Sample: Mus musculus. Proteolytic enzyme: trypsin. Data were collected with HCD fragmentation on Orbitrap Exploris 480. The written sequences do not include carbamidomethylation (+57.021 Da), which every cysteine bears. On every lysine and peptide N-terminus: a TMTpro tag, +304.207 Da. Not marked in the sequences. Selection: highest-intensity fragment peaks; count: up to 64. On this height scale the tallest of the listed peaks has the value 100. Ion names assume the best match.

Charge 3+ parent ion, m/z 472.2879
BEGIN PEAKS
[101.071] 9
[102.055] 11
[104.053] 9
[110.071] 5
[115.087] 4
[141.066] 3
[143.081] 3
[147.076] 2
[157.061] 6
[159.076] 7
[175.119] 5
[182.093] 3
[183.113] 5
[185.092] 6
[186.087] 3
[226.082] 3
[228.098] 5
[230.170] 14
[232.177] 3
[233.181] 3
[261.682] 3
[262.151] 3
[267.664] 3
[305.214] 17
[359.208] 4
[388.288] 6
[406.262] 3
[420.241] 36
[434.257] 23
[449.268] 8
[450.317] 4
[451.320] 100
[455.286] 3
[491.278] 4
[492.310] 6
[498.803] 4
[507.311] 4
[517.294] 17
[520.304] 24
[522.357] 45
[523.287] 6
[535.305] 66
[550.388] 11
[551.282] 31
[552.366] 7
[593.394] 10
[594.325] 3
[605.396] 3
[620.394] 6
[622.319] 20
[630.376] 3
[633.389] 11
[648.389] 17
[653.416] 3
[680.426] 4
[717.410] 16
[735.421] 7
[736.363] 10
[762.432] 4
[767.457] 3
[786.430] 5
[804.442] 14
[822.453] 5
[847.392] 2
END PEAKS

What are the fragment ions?
immonium E: 102.06
AA-CO internal: 115.09
SA-H2O internal: 141.07
AA internal: 143.08
SA internal: 159.08
y2²⁺: 261.68
tag ion: 305.21
a1: 406.26
b1: 434.26
y1: 451.32
a2: 507.31
b2-H2O: 517.29
y2: 522.36
b2: 535.31
y3: 593.39
a3: 620.39
b3-H2O: 630.38
b3: 648.39
y4: 680.43
b4-H2O: 717.41
b4: 735.42
y5: 767.46
b5-H2O: 804.44
b5: 822.45

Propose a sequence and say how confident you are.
{"ETLSSAAK": "very likely, 90%"}

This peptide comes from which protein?
Echinoderm microtubule-associated protein-like 4 (Eml4, Q3UMY5), residues 105 to 112.